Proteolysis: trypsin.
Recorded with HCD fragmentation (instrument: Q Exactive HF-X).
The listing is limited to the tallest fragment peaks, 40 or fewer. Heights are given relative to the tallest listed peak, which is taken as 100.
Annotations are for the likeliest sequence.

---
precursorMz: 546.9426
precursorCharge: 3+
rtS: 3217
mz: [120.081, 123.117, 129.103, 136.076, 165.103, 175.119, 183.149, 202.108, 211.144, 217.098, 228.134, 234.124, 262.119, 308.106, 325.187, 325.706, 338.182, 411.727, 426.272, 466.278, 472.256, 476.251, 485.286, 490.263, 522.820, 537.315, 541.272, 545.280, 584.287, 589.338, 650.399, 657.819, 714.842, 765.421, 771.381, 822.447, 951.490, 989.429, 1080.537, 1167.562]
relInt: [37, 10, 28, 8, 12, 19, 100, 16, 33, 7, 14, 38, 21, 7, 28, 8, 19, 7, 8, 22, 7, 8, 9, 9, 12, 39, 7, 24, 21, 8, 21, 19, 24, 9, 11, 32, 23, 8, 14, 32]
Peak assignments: 650.40 y5 | 325.71 y5^2 | 765.42 y6 | 822.45 y7 | 411.73 y7^2 | 951.49 y8 | 476.25 y8^2 | 1080.54 y9 | 541.27 precursor-NH3^3 | 120.08 F immonium | 136.08 Y immonium
Interpretation: FRPGTEEGDYQVKL
Match probability: 85%
Lower-ranked matches: none
PTMs: none; Monoisotopic mass: 1637.8049 Da; Error: +0.6 ppm; Explained intensity: 22%; Bonds covered: 5 of 13; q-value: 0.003; Measured neutral mass: 1637.806 Da; Residues whose order the peaks leave open: F1-T5, Y10-L14